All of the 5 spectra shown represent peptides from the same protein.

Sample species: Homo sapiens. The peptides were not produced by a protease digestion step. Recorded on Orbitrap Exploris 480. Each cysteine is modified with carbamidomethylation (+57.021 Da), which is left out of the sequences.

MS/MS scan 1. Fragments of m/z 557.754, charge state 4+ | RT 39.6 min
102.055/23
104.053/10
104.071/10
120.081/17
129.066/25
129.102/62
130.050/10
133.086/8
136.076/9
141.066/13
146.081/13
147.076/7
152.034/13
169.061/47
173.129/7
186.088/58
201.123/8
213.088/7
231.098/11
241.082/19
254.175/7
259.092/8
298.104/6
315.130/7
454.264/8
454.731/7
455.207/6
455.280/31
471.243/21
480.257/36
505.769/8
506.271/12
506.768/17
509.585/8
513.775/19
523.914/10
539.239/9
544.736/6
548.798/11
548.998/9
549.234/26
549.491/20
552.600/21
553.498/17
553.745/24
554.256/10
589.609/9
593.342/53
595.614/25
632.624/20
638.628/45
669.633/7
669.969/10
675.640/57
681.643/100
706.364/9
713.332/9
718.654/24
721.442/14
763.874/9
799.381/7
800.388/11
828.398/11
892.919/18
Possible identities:
1. GQEEEEDNRDSSMKLSFRA	confident
Peak identities:
102.055/23 [immonium E]
104.053/10 [immonium M]
104.071/10 [none]
120.081/17 [immonium F]
129.066/25 [none]
129.102/62 [none]
130.050/10 [none]
133.086/8 [none]
136.076/9 [none]
141.066/13 [none]
146.081/13 [none]
147.076/7 [none]
152.034/13 [none]
169.061/47 [b2-NH3+]
173.129/7 [internal LS-CO]
186.088/58 [b2+]
201.123/8 [internal LS]
213.088/7 [none]
231.098/11 [internal EE-CO]
241.082/19 [internal EE-H2O]
254.175/7 [none]
259.092/8 [internal EE]
298.104/6 [b3-NH3+]
315.130/7 [b3+]
454.264/8 [none]
454.731/7 [none]
455.207/6 [none]
455.280/31 [none]
471.243/21 [y12+++]
480.257/36 [y4+]
505.769/8 [none]
506.271/12 [none]
506.768/17 [none]
509.585/8 [y13+++]
513.775/19 [y9++]
523.914/10 [none]
539.239/9 [none]
544.736/6 [none]
548.798/11 [none]
548.998/9 [none]
549.234/26 [none]
549.491/20 [none]
552.600/21 [y14+++]
553.498/17 [parent-NH3++++]
553.745/24 [parent-NH3++++ 13C]
554.256/10 [none]
589.609/9 [none]
593.342/53 [y5+]
595.614/25 [y15+++]
632.624/20 [none]
638.628/45 [y16+++]
669.633/7 [none]
669.969/10 [none]
675.640/57 [none]
681.643/100 [y17+++]
706.364/9 [y12++]
713.332/9 [none]
718.654/24 [none]
721.442/14 [y6+]
763.874/9 [y13++]
799.381/7 [none]
800.388/11 [none]
828.398/11 [y14++]
892.919/18 [y15++]

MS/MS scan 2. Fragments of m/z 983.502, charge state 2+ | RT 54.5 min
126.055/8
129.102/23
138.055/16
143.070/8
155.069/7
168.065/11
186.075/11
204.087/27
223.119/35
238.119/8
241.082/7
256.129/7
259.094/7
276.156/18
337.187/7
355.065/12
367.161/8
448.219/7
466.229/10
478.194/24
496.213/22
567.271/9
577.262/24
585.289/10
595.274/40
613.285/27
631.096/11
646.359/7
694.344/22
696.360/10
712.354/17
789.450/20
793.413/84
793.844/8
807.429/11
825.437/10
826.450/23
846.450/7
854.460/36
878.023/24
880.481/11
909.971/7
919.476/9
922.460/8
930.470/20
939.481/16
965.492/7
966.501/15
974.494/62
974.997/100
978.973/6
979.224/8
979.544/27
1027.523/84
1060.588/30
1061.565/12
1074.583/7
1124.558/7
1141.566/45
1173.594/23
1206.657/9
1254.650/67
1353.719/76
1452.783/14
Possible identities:
1. EEGPTVVLNPHPSLGYKE	confident
Peak identities:
126.055/8 [none]
129.102/23 [none]
138.055/16 [none]
143.070/8 [none]
155.069/7 [none]
168.065/11 [none]
186.075/11 [none]
204.087/27 [none]
223.119/35 [none]
238.119/8 [internal GPT-H2O]
241.082/7 [b2-H2O+]
256.129/7 [internal GPT]
259.094/7 [b2+]
276.156/18 [y2+]
337.187/7 [none]
355.065/12 [none]
367.161/8 [none]
448.219/7 [none]
466.229/10 [none]
478.194/24 [none]
496.213/22 [none]
567.271/9 [none]
577.262/24 [none]
585.289/10 [a6+]
595.274/40 [b6-H2O+]
613.285/27 [b6+]
631.096/11 [none]
646.359/7 [internal PSLGYK]
694.344/22 [b7-H2O+]
696.360/10 [y6+]
712.354/17 [b7+]
789.450/20 [none]
793.413/84 [y7+]
793.844/8 [none]
807.429/11 [b8-H2O+]
825.437/10 [b8+]
826.450/23 [none]
846.450/7 [none]
854.460/36 [y16++]
878.023/24 [none]
880.481/11 [none]
909.971/7 [b17++]
919.476/9 [none]
922.460/8 [b9-NH3+]
930.470/20 [y8+]
939.481/16 [b9+]
965.492/7 [none]
966.501/15 [none]
974.494/62 [parent-H2O++]
974.997/100 [parent-NH3++]
978.973/6 [none]
979.224/8 [none]
979.544/27 [none]
1027.523/84 [y9+]
1060.588/30 [none]
1061.565/12 [none]
1074.583/7 [none]
1124.558/7 [none]
1141.566/45 [y10+]
1173.594/23 [b11+]
1206.657/9 [none]
1254.650/67 [y11+]
1353.719/76 [y12+]
1452.783/14 [y13+]

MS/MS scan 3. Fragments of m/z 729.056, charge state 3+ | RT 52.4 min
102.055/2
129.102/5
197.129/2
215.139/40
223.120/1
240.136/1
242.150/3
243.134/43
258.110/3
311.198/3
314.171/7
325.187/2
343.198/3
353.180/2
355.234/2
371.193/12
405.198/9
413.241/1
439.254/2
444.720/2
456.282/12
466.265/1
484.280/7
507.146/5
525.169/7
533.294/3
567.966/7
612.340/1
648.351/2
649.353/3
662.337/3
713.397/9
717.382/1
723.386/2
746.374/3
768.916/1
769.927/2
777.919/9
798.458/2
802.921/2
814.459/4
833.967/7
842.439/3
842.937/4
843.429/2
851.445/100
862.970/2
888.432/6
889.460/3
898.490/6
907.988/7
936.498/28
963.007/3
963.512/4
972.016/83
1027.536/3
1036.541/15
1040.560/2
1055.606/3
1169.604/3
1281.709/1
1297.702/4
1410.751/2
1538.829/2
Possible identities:
1. LEAGLPLQVRGYPEEKKEE	confident
Peak identities:
102.055/2 [immonium E]
129.102/5 [none]
197.129/2 [none]
215.139/40 [a2+]
223.120/1 [none]
240.136/1 [none]
242.150/3 [internal LQ]
243.134/43 [b2+]
258.110/3 [internal EAG]
311.198/3 [none]
314.171/7 [b3+]
325.187/2 [none]
343.198/3 [a4+]
353.180/2 [b4-H2O+]
355.234/2 [none]
371.193/12 [b4+]
405.198/9 [y3+]
413.241/1 [none]
439.254/2 [none]
444.720/2 [y7++]
456.282/12 [a5+]
466.265/1 [b5-H2O+]
484.280/7 [b5+]
507.146/5 [none]
525.169/7 [none]
533.294/3 [y4+]
567.966/7 [none]
612.340/1 [internal PEEKK]
648.351/2 [y17+++]
649.353/3 [none]
662.337/3 [y5+]
713.397/9 [none]
717.382/1 [none]
723.386/2 [parent-NH3+++]
746.374/3 [y12++]
768.916/1 [none]
769.927/2 [none]
777.919/9 [none]
798.458/2 [none]
802.921/2 [y13++]
814.459/4 [none]
833.967/7 [none]
842.439/3 [y14-H2O++]
842.937/4 [y14-NH3++]
843.429/2 [none]
851.445/100 [y14++]
862.970/2 [none]
888.432/6 [y7+]
889.460/3 [none]
898.490/6 [none]
907.988/7 [y15++]
936.498/28 [y16++]
963.007/3 [y17-H2O++]
963.512/4 [y17-NH3++]
972.016/83 [y17++]
1027.536/3 [y18-H2O++]
1036.541/15 [y18++]
1040.560/2 [none]
1055.606/3 [none]
1169.604/3 [none]
1281.709/1 [none]
1297.702/4 [none]
1410.751/2 [none]
1538.829/2 [none]

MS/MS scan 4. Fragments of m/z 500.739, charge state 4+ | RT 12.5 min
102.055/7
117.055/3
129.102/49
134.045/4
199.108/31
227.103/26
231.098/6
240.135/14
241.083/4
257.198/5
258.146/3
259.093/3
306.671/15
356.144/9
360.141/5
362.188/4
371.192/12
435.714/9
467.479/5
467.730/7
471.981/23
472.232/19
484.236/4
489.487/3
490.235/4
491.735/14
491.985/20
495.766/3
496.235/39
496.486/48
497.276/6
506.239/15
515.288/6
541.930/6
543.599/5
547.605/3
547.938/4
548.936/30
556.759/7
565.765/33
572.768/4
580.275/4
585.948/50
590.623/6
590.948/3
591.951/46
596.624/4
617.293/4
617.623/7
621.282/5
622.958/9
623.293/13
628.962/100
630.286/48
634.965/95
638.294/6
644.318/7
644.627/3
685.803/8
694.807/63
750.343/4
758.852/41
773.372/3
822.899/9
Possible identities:
1. PEEKKEEEGSANRRPED	confident
Peak identities:
102.055/7 [immonium E]
117.055/3 [none]
129.102/49 [none]
134.045/4 [y1+]
199.108/31 [a2+]
227.103/26 [b2+]
231.098/6 [internal EE-CO]
240.135/14 [internal EK-H2O]
241.083/4 [internal EE-H2O]
257.198/5 [internal KK]
258.146/3 [internal EK]
259.093/3 [internal EE]
306.671/15 [b5++]
356.144/9 [b3+]
360.141/5 [y3+]
362.188/4 [b6-H2O++]
371.192/12 [b6++]
435.714/9 [b7++]
467.479/5 [none]
467.730/7 [none]
471.981/23 [none]
472.232/19 [none]
484.236/4 [b4+]
489.487/3 [none]
490.235/4 [none]
491.735/14 [none]
491.985/20 [none]
495.766/3 [none]
496.235/39 [parent-H2O++++]
496.486/48 [parent-NH3++++]
497.276/6 [none]
506.239/15 [y13+++]
515.288/6 [none]
541.930/6 [none]
543.599/5 [none]
547.605/3 [b14+++]
547.938/4 [b14+++ 13C]
548.936/30 [y14+++]
556.759/7 [y10-H2O++]
565.765/33 [y10++]
572.768/4 [none]
580.275/4 [none]
585.948/50 [none]
590.623/6 [none]
590.948/3 [none]
591.951/46 [y15+++]
596.624/4 [none]
617.293/4 [none]
617.623/7 [none]
621.282/5 [y11-H2O++]
622.958/9 [none]
623.293/13 [none]
628.962/100 [none]
630.286/48 [y11++]
634.965/95 [y16+++]
638.294/6 [none]
644.318/7 [none]
644.627/3 [none]
685.803/8 [y12-H2O++]
694.807/63 [y12++]
750.343/4 [y13-NH3++]
758.852/41 [y13++]
773.372/3 [none]
822.899/9 [y14++]

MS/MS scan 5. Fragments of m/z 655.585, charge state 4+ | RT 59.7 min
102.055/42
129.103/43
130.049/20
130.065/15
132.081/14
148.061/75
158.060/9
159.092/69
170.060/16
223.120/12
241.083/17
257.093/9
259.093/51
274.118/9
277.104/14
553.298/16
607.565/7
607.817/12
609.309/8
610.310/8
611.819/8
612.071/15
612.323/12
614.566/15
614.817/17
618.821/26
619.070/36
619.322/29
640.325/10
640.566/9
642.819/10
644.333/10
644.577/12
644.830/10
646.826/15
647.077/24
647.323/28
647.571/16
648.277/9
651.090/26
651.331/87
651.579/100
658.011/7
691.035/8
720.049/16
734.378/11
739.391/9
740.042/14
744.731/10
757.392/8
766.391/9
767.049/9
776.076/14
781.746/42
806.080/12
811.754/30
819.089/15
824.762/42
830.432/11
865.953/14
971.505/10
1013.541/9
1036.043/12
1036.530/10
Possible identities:
1. WSKMDQLAKELTAEKRLEGQEE	confident
Peak identities:
102.055/42 [immonium E]
129.103/43 [none]
130.049/20 [y1-H2O+]
130.065/15 [none]
132.081/14 [none]
148.061/75 [y1+]
158.060/9 [none]
159.092/69 [immonium W]
170.060/16 [none]
223.120/12 [none]
241.083/17 [none]
257.093/9 [none]
259.093/51 [y2-H2O+]
274.118/9 [b2+]
277.104/14 [y2+]
553.298/16 [none]
607.565/7 [none]
607.817/12 [none]
609.309/8 [b10++]
610.310/8 [none]
611.819/8 [none]
612.071/15 [none]
612.323/12 [none]
614.566/15 [none]
614.817/17 [none]
618.821/26 [none]
619.070/36 [none]
619.322/29 [none]
640.325/10 [none]
640.566/9 [none]
642.819/10 [none]
644.333/10 [none]
644.577/12 [none]
644.830/10 [none]
646.826/15 [none]
647.077/24 [none]
647.323/28 [none]
647.571/16 [none]
648.277/9 [b5+]
651.090/26 [parent-H2O++++]
651.331/87 [parent-NH3++++]
651.579/100 [parent-NH3++++ 13C]
658.011/7 [y17+++]
691.035/8 [none]
720.049/16 [b18+++]
734.378/11 [none]
739.391/9 [none]
740.042/14 [y19+++]
744.731/10 [none]
757.392/8 [y13-H2O++]
766.391/9 [y13++]
767.049/9 [none]
776.076/14 [none]
781.746/42 [b20+++]
806.080/12 [none]
811.754/30 [y21+++]
819.089/15 [none]
824.762/42 [b21+++]
830.432/11 [y14++]
865.953/14 [y15++]
971.505/10 [none]
1013.541/9 [none]
1036.043/12 [none]
1036.530/10 [none]

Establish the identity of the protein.
Chromogranin-A (CHGA, P10645).

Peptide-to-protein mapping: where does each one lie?
EEGPTVVLNPHPSLGYKE (247-264), WSKMDQLAKELTAEKRLEGQEE (342-363), GQEEEEDNRDSSMKLSFRA (360-378), LEAGLPLQVRGYPEEKKEE (403-421), PEEKKEEEGSANRRPED (415-431).

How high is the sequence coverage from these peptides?
The peptides include 84 of the 457 residues of the protein (18%).